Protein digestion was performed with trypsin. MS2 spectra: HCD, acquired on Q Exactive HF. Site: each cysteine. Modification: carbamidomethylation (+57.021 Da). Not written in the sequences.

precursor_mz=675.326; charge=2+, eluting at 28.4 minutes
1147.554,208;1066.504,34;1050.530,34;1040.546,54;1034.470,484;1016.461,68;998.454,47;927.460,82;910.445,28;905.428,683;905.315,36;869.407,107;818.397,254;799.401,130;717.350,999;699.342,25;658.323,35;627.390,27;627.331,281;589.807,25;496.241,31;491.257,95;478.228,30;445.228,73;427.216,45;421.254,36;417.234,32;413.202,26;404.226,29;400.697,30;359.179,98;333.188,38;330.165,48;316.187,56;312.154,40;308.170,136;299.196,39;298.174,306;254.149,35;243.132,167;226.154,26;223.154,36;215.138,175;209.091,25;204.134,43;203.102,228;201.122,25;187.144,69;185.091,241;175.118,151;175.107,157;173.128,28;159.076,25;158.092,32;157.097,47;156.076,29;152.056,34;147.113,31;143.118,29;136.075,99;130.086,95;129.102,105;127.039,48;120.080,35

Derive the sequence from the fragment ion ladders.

Precursor (2+) at m/z 675.326: neutral mass 1348.637 Da.

The y ions, taken from the C-terminus, build up from water plus a proton (19.018):
y1 175.118: +156.100 = R
y3 333.188: +158.070 = a gap that may be A + S, or G + T (this step gives no order)
y4 404.226: +71.038 = A
y5 491.257: +87.031 = S
y7 717.350: +226.093 = a gap that may be E + P (this step gives no order)
y8 818.397: +101.047 = T
y9 905.428: +87.031 = S
y10 1034.470: +129.042 = E
y11 1147.554: +113.084 = L/I
From: last y ion; to: whole peptide (MH+); difference: 202.09 = a gap that may be A + M, or T + T (this step gives no order)

b ladder, starting at 1.007 for a proton, read from the N-terminus:
b2 203.102: +202.095 = a gap that may be A + M, or T + T (this step gives no order)
b3 316.187: +113.085 = L/I
b4 445.228: +129.041 = E

From these steps alone: <gap 202.095>LEST<gap 226.093>SA<gap 158.070>R. Leu and Ile weigh the same, so both are written L.

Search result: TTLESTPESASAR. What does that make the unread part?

Gap 202.095 -> TT (202.095)
Gap 226.093 -> PE (226.095)
Gap 158.070 -> SA (158.069)
Whole peptide: calculated 1348.647 Da, measured 1348.637.

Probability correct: 99%
Annotation: 158.092 = y1-NH3, 159.076 = internal SA, 175.107 = a2, 175.118 = y1, 185.091 = b2-H2O, 187.144 = internal TL-CO, 203.102 = b2, 215.138 = internal TL, 243.132 = internal LE, 298.174 = b3-H2O, 312.154 = internal LES-H2O, 316.187 = b3, 330.165 = internal LES, 333.188 = y3, 359.179 = y7²⁺, 400.697 = y8-H2O²⁺, 404.226 = y4, 417.234 = a4, 427.216 = b4-H2O, 445.228 = b4, 491.257 = y5, 699.342 = y7-H2O, 717.350 = y7, 818.397 = y8, 905.428 = y9, 1016.461 = y10-H2O, 1034.470 = y10, 1147.554 = y11